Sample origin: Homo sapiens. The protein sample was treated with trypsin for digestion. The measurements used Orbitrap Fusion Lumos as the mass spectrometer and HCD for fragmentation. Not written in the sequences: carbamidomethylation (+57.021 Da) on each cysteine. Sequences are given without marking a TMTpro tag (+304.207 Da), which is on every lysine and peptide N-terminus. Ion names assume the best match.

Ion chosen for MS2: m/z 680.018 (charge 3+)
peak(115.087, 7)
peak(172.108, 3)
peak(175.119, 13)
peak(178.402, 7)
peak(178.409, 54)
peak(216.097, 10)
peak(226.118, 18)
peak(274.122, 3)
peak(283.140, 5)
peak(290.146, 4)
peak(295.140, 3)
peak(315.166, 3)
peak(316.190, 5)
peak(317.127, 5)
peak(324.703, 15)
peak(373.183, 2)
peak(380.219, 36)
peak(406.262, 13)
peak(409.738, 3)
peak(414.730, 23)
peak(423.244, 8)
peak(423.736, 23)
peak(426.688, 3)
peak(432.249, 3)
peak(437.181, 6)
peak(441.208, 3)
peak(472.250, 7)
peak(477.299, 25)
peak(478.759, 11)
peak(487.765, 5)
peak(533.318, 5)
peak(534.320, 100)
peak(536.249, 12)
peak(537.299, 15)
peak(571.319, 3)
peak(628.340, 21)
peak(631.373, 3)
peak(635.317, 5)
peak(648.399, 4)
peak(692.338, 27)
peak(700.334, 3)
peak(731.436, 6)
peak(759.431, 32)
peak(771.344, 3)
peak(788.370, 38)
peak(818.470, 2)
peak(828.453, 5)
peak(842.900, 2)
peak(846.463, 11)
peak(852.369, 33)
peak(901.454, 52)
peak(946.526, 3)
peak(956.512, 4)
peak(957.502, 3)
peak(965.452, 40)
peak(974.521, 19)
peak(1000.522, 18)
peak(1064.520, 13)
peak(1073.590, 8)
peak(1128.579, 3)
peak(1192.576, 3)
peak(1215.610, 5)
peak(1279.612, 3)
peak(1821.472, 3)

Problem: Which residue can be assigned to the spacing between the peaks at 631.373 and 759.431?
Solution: Delta = 128.058; match: glutamine (Q) (residue mass 128.059).

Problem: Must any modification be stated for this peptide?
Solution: Yes. Modification list: oxidation on M14.

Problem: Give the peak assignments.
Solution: 175.119 (y1 +R); 290.146 (y2 +D); 437.181 (y3 +M[+15.9949]); 536.249 (y4 +V); 635.317 (y5 +V); 692.338 (y6 +G); 852.369 (y7 +C); 426.688 (y7++); 965.452 (y8 +L); 1064.520 (y9 +V); 1192.576 (y10 +Q); 1279.612 (y11 +S); 406.262 (b1 +T); 477.299 (b2 +A); 534.320 (b3 +G); 631.373 (b4 +P); 759.431 (b5 +Q); 846.463 (b6 +S); 974.521 (b7 +Q); 1073.590 (b8 +V); 373.183 (y3-CH4SO); 472.250 (y4-CH4SO); 571.319 (y5-CH4SO); 628.340 (y6-CH4SO); 788.370 (y7-CH4SO); 901.454 (y8-CH4SO); 1000.522 (y9-CH4SO); 1128.579 (y10-CH4SO); 1215.610 (y11-CH4SO); 828.453 (b6-H2O); 956.512 (b7-H2O); 957.502 (b7-NH3); 731.436 (a5); 818.470 (a6); 946.526 (a7); 216.097 (int(QS)); 226.118 (int(PQ)); 274.122 (int(LC)); 283.140 (int(GPQ)); 315.166 (int(SQV)); 317.127 (int(CGV)); 441.208 (int(PQSQ))

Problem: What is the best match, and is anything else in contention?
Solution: TAGPQSQVLCGVVM[+15.9949]DR [secure]

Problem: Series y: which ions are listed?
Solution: y1, y2, y3, y4, y5, y6, y7, y8, y9, y10 and y11.

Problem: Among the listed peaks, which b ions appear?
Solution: b1, b2, b3, b4, b5, b6, b7 and b8.

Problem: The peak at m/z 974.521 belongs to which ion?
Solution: The annotation at m/z 974.521 is b7, which stands for the first 7 residues (TAGPQSQ), charge 1+.

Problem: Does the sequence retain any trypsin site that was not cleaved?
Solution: There are none.